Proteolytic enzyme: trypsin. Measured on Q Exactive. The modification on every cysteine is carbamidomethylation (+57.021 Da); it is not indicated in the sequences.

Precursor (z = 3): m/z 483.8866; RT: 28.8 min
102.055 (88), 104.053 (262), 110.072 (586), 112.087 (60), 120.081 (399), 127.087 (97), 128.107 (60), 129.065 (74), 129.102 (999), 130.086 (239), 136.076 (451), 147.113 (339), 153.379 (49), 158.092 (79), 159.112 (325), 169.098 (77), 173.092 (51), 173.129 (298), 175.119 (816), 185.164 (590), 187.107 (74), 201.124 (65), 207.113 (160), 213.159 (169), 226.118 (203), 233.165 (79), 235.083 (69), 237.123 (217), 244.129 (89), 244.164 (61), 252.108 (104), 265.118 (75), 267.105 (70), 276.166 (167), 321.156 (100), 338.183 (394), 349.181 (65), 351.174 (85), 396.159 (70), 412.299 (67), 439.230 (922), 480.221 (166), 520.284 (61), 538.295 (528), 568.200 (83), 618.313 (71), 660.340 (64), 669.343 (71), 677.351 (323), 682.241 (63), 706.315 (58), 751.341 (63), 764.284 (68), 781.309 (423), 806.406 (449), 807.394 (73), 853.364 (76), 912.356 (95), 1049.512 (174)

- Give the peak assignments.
  175.119 (y1 +R) | 338.183 (y2 +Y) | 439.230 (y3 +T) | 538.295 (y4 +V) | 669.343 (y5 +M) | 351.174 (b3 +VNH) | 480.221 (b4 +E) | 781.309 (b7 +GED) | 912.356 (b8 +M) | 158.092 (y1-NH3) | 321.156 (y2-NH3) | 520.284 (y4-H2O) | 764.284 (b7-NH3) | 173.129 (int(VT-CO)) | 201.124 (int(VT)) | 237.123 (int(TY-CO)) | 252.108 (int(NH)) | 265.118 (int(TY)) | 102.055 (E immonium) | 104.053 (M immonium) | 110.072 (H immonium) | 112.087 (R-NH3 immonium) | 136.076 (Y immonium)

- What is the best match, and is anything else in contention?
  {"VNHEGEDMVTYR": 0.99}